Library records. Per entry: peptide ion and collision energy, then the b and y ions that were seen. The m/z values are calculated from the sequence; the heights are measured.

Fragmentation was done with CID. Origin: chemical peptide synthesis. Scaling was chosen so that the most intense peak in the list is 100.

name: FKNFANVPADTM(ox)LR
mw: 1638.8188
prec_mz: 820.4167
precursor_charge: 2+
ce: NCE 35
productMz: [536.286, 1032.514, 1104.547, 1103.551, 918.471, 918.483, 1364.663, 1250.620, 537.282, 608.319, 722.350, 722.362, 746.882, 276.171, 390.214, 651.313, 733.361, 989.520, 1465.714, 435.238, 1205.595, 288.203, 821.430, 603.301, 682.835, 495.264, 1352.630, 411.219, 552.279, 410.205]
int: [100, 99, 97, 78, 64, 64, 58, 41, 38, 31, 26, 26, 17, 17, 15, 12, 6, 6, 5, 4, 3, 3, 3, 3, 2, 1, 1, 1, 1, 1]
assignment: ["y4+", "y9+", "b10+", "y10+", "y8+", "b8+", "y12+", "y11+", "b4+", "b5+", "y6+", "b6+", "y13++", "b2+", "b3+", "y5+", "b13++", "b9+", "b13+", "y3+", "b11+", "y2+", "b7+", "b11++", "y12++", "b9++", "b12+", "b7++", "y10++", "y7++"]

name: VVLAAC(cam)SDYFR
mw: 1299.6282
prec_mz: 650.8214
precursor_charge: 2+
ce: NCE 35
productMz: [551.753, 918.377, 847.340, 989.415, 1102.499, 687.310, 454.302, 383.265, 312.228, 614.333, 322.187, 600.278, 485.251, 979.455, 199.144, 816.392, 601.287, 1126.524, 701.365, 459.692, 495.211, 1201.567]
int: [100, 63, 62, 50, 34, 27, 21, 17, 16, 14, 11, 11, 10, 9, 7, 6, 5, 5, 5, 4, 1, 1]
assignment: ["y9++", "y7+", "y6+", "y8+", "y9+", "y5+", "b5+", "b4+", "b3+", "b6+", "y2+", "y4+", "y3+", "b9+", "b2+", "b8+", "y10++", "b10+", "b7+", "y7++", "y8++", "y10+"]

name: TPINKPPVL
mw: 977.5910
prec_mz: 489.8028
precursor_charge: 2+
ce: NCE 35
productMz: [439.279, 424.255, 667.414, 780.498, 425.276, 390.753, 553.371, 312.192, 554.330, 426.235, 199.108, 374.721, 847.504, 651.382, 328.223, 877.551, 326.195, 748.435, 231.170, 277.189, 334.211]
int: [100, 68, 52, 34, 26, 19, 15, 15, 12, 12, 11, 10, 8, 2, 2, 2, 1, 1, 1, 1, 1]
assignment: ["y8++", "b8++", "y6+", "y7+", "y4+", "y7++", "y5+", "b3+", "b5+", "b4+", "b2+", "b7++", "b8+", "b6+", "y3+", "y8+", "b6++", "b7+", "y2+", "y5++", "y6++"]

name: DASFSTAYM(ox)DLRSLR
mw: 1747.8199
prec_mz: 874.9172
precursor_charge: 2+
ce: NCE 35
productMz: [843.352, 644.420, 817.404, 375.235, 1574.716, 1105.414, 759.447, 680.289, 1374.599, 781.885, 738.369, 990.387, 621.319, 609.251, 1069.546, 731.319, 664.835, 531.336, 288.203, 1140.583, 508.204, 906.483, 535.277, 1461.631, 1328.663, 274.103, 1218.498, 1475.731, 421.172, 1241.631, 1562.763]
int: [100, 8, 8, 1, 1, 1, 1, 1, 1, 1, 1, 1, 1, 1, 1, 1, 1, 1, 1, 1, 1, 1, 1, 1, 1, 1, 1, 1, 1, 1, 1]
assignment: ["b8+", "y5+", "y14++", "y3+", "b14+", "b10+", "y6+", "b7+", "b12+", "y13++", "y12++", "b9+", "y10++", "b6+", "y8+", "b13++", "y11++", "y4+", "y2+", "y9+", "b5+", "y7+", "y8++", "b13+", "y11+", "b3+", "b11+", "y12+", "b4+", "y10+", "y13+"]

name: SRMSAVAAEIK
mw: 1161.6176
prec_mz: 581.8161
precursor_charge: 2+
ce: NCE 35
productMz: [903.435, 1016.519, 260.197, 774.393, 703.356, 632.318, 531.314, 919.492, 387.700, 460.250, 460.277, 788.451, 452.221, 389.239, 244.140, 533.250, 630.382, 352.181, 538.300, 701.419, 462.213, 375.181, 508.763, 316.663, 315.695, 266.160, 1075.593, 267.129]
int: [100, 31, 22, 15, 12, 9, 7, 7, 4, 4, 4, 3, 3, 2, 2, 2, 2, 2, 1, 1, 1, 1, 1, 1, 1, 1, 1, 1]
assignment: ["b9+", "b10+", "y2+", "b8+", "b7+", "b6+", "y5+", "y9+", "b8++", "y9++", "y4+", "y8+", "b9++", "y3+", "b2+", "b5+", "y6+", "b7++", "y10++", "y7+", "b4+", "b3+", "b10++", "b6++", "y6++", "y5++", "y10+", "b5++"]

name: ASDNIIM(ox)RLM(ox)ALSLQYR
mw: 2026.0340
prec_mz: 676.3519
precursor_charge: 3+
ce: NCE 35
productMz: [763.913, 707.371, 624.807, 666.357, 633.853, 501.230, 850.478, 589.289, 724.865, 779.441, 820.455, 997.514, 579.325, 934.990, 466.241, 515.771, 877.476, 845.437, 614.314, 926.968, 761.350, 338.182, 499.260, 459.229, 1030.535, 781.407, 917.451, 388.146, 555.802, 681.349, 1110.598, 390.224, 1248.608, 978.506, 1177.570, 425.743, 274.103, 1361.692, 333.682, 1413.734, 233.624, 290.166, 1448.724, 1561.808, 1526.818, 1266.699]
int: [100, 29, 25, 25, 19, 18, 16, 14, 12, 12, 12, 11, 11, 10, 9, 7, 6, 4, 4, 3, 3, 3, 3, 3, 3, 3, 2, 2, 2, 2, 1, 1, 1, 1, 1, 1, 1, 1, 1, 1, 1, 1, 1, 1, 1, 1]
assignment: ["y12++", "y11++", "b11++", "y5+", "y10++", "b5+", "y7+", "b10++", "b13++", "y6+", "y13++", "y8+", "y4+", "y15++", "y3+", "b9++", "y14++", "b15++", "b6+", "b16++", "b7+", "y2+", "y8++", "b8++", "b9+", "b14++", "b8+", "b4+", "y9++", "b12++", "y9+", "y6++", "b11+", "y16++", "b10+", "y7++", "b3+", "b12+", "y5++", "y11+", "y3++", "y4++", "b13+", "b14+", "y12+", "y10+"]

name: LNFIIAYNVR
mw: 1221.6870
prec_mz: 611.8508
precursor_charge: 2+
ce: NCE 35
productMz: [735.415, 622.331, 551.294, 375.203, 488.287, 848.499, 995.567, 388.230, 601.371, 672.408, 228.134, 835.471, 498.287, 274.187, 555.309, 1048.583, 949.514, 368.211, 175.119, 1109.610, 311.669]
int: [100, 71, 54, 40, 37, 33, 27, 26, 24, 19, 16, 12, 8, 5, 5, 4, 3, 2, 1, 1, 1]
assignment: ["y6+", "y5+", "y4+", "b3+", "b4+", "y7+", "y8+", "y3+", "b5+", "b6+", "b2+", "b7+", "y8++", "y2+", "y9++", "b9+", "b8+", "y6++", "y1+", "y9+", "y5++"]

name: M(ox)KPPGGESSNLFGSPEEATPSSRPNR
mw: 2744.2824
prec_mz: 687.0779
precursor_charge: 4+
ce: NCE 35
productMz: [816.372, 816.392, 742.858, 557.763, 557.784, 670.831, 678.328, 631.298, 872.934, 714.347, 447.557, 501.221, 659.808, 582.292, 703.324, 622.305, 649.317, 713.329, 276.138, 880.893, 973.472, 887.393, 1114.520, 1114.560, 800.361, 493.262, 476.567, 629.348, 470.243, 1001.436, 819.717, 444.200, 495.574, 357.168, 787.366, 542.316, 315.178, 916.412, 400.684, 584.286, 813.433, 1016.988, 1102.494, 386.215, 1229.071, 329.177, 1261.588, 716.380, 372.191, 358.694, 740.349, 289.162, 1405.642, 407.220, 373.190, 415.206, 914.480, 1138.531, 1015.462, 1243.603, 1187.057, 264.136, 1235.583, 210.454]
int: [100, 100, 83, 36, 36, 26, 26, 17, 15, 12, 9, 8, 5, 4, 4, 3, 3, 3, 3, 2, 2, 2, 2, 2, 2, 2, 2, 2, 2, 2, 1, 1, 1, 1, 1, 1, 1, 1, 1, 1, 1, 1, 1, 1, 1, 1, 1, 1, 1, 1, 1, 1, 1, 1, 1, 1, 1, 1, 1, 1, 1, 1, 1, 1]
assignment: ["b16++", "y15++", "y14++", "b11++", "y10++", "y12++", "y19+++", "b12++", "y16++", "y13++", "y12+++", "b10++", "b13++", "y16+++", "b14++", "y11++", "y18+++", "b7+", "b2+", "b17++", "y18++", "b9+", "b11+", "y10+", "b8+", "y9++", "y13+++", "y5+", "b4+", "b10+", "b24+++", "b9++", "y14+++", "b7++", "b23+++", "y4+", "y5++", "b18++", "b8++", "b6+", "y7+", "y19++", "b22++", "y3+", "b24++", "y9+++", "b12+", "y6+", "y10+++", "y6++", "y21+++", "y2+", "b14+", "y7++", "b3+", "y11+++", "y8+", "y22++", "b20++", "y11+", "y23++", "b5++", "y24++", "y5+++"]